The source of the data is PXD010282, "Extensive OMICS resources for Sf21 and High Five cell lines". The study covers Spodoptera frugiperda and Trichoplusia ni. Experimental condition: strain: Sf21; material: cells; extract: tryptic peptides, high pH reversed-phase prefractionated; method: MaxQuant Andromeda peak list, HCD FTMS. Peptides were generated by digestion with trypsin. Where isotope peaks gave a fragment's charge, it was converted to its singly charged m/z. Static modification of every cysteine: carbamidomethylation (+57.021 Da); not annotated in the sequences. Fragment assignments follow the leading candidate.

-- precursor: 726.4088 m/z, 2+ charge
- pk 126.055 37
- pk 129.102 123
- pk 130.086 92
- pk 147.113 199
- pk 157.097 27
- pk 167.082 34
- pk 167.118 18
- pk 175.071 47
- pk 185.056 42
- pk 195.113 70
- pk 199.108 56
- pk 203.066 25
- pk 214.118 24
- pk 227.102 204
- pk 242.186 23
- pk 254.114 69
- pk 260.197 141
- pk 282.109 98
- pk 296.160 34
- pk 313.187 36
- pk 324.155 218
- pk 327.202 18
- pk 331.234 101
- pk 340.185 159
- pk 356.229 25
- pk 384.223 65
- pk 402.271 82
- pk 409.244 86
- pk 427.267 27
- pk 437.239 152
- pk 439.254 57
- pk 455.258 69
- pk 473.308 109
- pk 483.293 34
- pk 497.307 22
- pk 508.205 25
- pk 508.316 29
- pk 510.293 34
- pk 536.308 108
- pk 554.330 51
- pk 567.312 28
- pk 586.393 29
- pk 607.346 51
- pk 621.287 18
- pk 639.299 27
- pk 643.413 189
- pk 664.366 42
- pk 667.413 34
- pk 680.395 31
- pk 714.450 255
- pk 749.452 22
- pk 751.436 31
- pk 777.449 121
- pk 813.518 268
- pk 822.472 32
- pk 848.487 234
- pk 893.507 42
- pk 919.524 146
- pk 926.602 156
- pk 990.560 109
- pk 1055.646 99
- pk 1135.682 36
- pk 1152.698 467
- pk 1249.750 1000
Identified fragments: [(147.113, "y_1"), (260.197, "y_2"), (331.234, "y_3"), (402.271, "y_4"), (473.308, "y_5"), (586.393, "y_6"), (643.413, "y_7"), (714.450, "y_8"), (813.518, "y_9"), (926.602, "y_10"), (1055.646, "y_11"), (1152.698, "y_12"), (1249.750, "y_13"), (203.066, "b_2"), (639.299, "b_6"), (129.102, "y_1-H2O"), (130.086, "y_1-NH3"), (242.186, "y_2-H2O"), (1135.682, "y_12-NH3"), (185.056, "b_2-H2O"), (282.109, "b_3-H2O"), (508.205, "b_5-H2O"), (621.287, "b_6-H2O"), (175.071, "a_2"), (167.118, "int PP-CO"), (195.113, "int PP"), (199.108, "int PE-CO"), (214.118, "int AAA"), (227.102, "int PE"), (313.187, "int AGIA"), (324.155, "int PPE"), (327.202, "int IAAA"), (340.185, "int PEI"), (437.239, "int PPEI"), (439.254, "int PEIV"), (510.293, "int PEIVA"), (536.308, "int PPEIV"), (567.312, "int PEIVAG"), (607.346, "int PPEIVA")]
First choice: DSPPEIVAGIAAALK (99%)
Chemical formula: C65H110N16O21; Explained intensity: 77%; Precursor neutral mass: 1450.803 Da